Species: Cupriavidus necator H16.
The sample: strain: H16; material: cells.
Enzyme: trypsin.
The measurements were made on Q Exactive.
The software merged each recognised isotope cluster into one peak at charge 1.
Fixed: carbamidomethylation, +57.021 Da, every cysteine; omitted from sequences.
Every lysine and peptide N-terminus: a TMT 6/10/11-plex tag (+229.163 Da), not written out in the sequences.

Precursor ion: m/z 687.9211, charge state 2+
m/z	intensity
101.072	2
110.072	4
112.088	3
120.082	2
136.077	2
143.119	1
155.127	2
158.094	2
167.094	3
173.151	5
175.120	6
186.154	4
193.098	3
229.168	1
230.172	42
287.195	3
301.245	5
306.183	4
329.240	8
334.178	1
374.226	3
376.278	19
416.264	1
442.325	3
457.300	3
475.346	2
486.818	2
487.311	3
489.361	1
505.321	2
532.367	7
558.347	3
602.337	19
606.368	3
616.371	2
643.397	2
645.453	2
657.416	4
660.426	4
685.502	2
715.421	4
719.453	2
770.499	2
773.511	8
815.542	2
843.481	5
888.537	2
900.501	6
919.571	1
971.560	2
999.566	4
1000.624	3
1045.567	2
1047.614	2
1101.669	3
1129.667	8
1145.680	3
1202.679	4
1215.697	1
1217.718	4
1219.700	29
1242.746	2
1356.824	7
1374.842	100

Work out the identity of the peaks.
376.278: y1
475.346: y2
532.367: y3
660.426: y4
773.511: y5
888.537: y6
287.195: b1
374.226: b2
487.311: b3
602.337: b4
715.421: b5
843.481: b6
900.501: b7
999.566: b8
643.397: y4-NH3
1374.842: p
101.072: immonium Q
230.172: intact tag

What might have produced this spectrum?
GSLDLQGVK, 0.99